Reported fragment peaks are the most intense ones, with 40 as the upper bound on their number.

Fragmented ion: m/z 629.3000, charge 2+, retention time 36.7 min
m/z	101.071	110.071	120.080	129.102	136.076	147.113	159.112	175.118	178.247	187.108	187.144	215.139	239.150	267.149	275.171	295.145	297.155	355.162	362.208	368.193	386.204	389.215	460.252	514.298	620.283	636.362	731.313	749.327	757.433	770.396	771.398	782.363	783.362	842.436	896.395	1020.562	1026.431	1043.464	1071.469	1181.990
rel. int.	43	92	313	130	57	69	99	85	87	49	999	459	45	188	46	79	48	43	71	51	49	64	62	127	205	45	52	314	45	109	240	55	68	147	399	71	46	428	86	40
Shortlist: {"TLFFEC[Carbamidomethyl]ANQK": "99%"}
Calculated mass: 1256.5860 Da
Precursor mass error: -0.4 ppm
Matched intensity: 70%
Backbone bonds with an ion: 8 of 9
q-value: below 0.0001
Source protein: Peptidase M6 (PI172_1392, A0AAD1BKN7)
Protein positions: 103-112
Organism: Prevotella intermedia
Precursor neutral mass: 1256.585 Da
Fragment annotation: 101.071 immonium Q, 120.080 immonium F, 129.102 y1-H2O, 147.113 y1, 187.144 a2, 215.139 b2, 267.149 int. FF-CO, 275.171 y2, 295.145 int. FF, 362.208 b3, 389.215 y3, 460.252 y4, 620.283 y5, 731.313 y6-H2O, 749.327 y6, 896.395 y7, 1026.431 y8-NH3, 1043.464 y8

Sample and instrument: Taxon: Prevotella intermedia ATCC 25611 = DSM 20706. Proteolytic enzyme: trypsin. Instrument: Orbitrap Fusion Lumos.